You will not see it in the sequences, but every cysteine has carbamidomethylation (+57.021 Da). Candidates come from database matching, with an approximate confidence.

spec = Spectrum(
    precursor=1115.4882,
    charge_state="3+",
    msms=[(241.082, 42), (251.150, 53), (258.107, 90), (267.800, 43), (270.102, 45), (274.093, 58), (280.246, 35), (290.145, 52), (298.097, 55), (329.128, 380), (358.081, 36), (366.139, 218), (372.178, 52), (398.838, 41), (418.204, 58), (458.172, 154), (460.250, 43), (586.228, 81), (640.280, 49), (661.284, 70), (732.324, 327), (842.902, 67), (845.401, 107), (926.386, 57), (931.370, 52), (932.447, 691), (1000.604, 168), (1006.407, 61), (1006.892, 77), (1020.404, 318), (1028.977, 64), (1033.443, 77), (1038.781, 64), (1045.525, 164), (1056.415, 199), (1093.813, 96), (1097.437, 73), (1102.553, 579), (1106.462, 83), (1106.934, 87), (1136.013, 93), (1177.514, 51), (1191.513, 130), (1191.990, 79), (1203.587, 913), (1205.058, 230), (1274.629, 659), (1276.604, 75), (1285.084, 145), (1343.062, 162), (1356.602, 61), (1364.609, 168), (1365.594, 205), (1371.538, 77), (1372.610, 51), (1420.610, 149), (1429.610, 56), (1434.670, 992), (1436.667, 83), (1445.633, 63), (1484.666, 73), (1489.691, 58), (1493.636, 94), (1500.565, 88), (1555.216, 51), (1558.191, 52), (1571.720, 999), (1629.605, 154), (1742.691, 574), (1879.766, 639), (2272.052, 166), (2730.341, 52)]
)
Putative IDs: {"MVQEQCCHSQ(+0.98)LEELHCATGISLANEQDR": "70%", "something else": "30%"}
Matched peaks: 251.15: internal LH, 258.11: internal QE, 270.10: internal CH-CO, 290.15: y2, 298.10: internal CH, 372.18: internal Q(+0.98)LE, 418.20: y3, 661.28: y5, 732.32: y6, 842.90: y15^2, 845.40: y7, 932.45: y8, 1038.78: y26^3, 1045.53: y9, 1102.55: y10, 1203.59: y11, 1205.06: y21^2, 1274.63: y12, 1285.08: y22^2, 1420.61: y24-NH3^2, 1434.67: y13, 1493.64: y25^2, 1571.72: y14, 2272.05: y20

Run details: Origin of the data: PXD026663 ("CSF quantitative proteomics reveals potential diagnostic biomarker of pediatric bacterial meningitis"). The origin of the sample is Homo sapiens. Experimental condition: material: cerebrospinal fluid. Digestion of the proteins employed trypsin. Instrument | Q Exactive. Fragment peaks have been charge-reduced to 1+ wherever their charge could be determined.